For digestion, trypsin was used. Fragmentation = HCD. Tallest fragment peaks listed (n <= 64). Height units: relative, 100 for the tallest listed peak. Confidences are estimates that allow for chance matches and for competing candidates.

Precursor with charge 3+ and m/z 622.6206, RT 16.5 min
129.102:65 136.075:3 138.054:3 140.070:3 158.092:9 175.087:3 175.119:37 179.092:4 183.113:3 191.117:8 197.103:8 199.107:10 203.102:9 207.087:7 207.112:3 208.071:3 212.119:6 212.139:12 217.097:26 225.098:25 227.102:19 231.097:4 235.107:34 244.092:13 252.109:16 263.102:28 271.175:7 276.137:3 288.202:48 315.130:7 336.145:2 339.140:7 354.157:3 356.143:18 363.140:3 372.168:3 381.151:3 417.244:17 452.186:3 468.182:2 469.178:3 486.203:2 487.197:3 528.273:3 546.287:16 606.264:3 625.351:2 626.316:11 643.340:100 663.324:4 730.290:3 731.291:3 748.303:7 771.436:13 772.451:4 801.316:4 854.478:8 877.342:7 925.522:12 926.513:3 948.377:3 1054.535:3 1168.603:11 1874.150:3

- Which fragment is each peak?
  175.12 → y_1
288.20 → y_2
417.24 → y_3
546.29 → y_4
643.34 → y_5
771.44 → y_6
263.10 → b_2
748.30 → b_6
877.34 → b_7
948.38 → b_8
158.09 → y_1-NH3
271.18 → y_2-NH3
528.27 → y_4-H2O
626.32 → y_5-NH3
730.29 → b_6-H2O
235.11 → a_2
197.10 → internal-SH-CO
199.11 → internal-PE-CO
207.09 → internal-SH-H2O
225.10 → internal-SH
227.10 → internal-PE
244.09 → internal-NE
252.11 → internal-HN
276.14 → internal-M[+15.9949]K
315.13 → internal-NEA
339.14 → internal-SHN
354.16 → internal-FSH-H2O
356.14 → internal-PEE
363.14 → internal-HNE-H2O
372.17 → internal-FSH
381.15 → internal-HNE
452.19 → internal-HNEA
468.18 → internal-SHNE

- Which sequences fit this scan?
  1. FDFSHNEAM[+15.9949]KPEEIR	99%

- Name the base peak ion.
  Assignment for m/z 643.340: y_5, i.e. the last 5 residues (PEEIR), charge 1+.

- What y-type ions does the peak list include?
  y1, y2, y3, y4, y5 and y6.

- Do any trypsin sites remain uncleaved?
  Zero missed sites.